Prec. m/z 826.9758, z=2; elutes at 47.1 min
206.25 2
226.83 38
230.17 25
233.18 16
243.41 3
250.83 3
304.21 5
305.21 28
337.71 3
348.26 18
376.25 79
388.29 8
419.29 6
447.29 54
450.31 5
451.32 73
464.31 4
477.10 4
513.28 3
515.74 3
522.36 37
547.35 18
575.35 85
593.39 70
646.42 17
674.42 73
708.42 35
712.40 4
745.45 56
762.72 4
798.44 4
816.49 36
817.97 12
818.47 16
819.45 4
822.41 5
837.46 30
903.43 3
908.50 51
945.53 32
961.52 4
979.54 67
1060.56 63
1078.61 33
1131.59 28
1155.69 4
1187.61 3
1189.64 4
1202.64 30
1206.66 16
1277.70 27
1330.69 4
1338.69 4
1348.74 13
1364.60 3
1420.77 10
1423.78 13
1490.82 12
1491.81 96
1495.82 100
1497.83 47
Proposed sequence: (tmtpro)-AAQVAAEDAAK(tmtpro)
Certainty: 99%
Chemical formula: C59[13C]14H123N15[15N]4O23
Monoisotopic mass: 1651.9390 Da
Intensity explained: 71%
Cleavages seen: 10 of 10
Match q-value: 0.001
Source protein: Small ribosomal subunit protein uS11 (rpsK, Q6MJ34)
Position in protein: 63-73
Species: Bdellovibrio bacteriovorus
Observed mass: 1651.937 Da
Peptide ends: one end was not made by the enzyme
Annotation:
451.32	y1
522.36	y2
593.39	y3
708.42	y4
837.46	y5
908.50	y6
979.54	y7
1078.61	y8
1206.66	y9
1277.70	y10
376.25	b1
447.29	b2
575.35	b3
674.42	b4
745.45	b5
816.49	b6
945.53	b7
1060.56	b8
1131.59	b9
1202.64	b10
819.45	y5-18
961.52	y7-18
1189.64	y9-17
348.26	a1
419.29	a2
547.35	a3
646.42	a4
817.97	parent-18^2
305.21	whole tag
818.47	parent-18^2 M+1

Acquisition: Digestion was done with trypsin. Instrument: Orbitrap Fusion Lumos.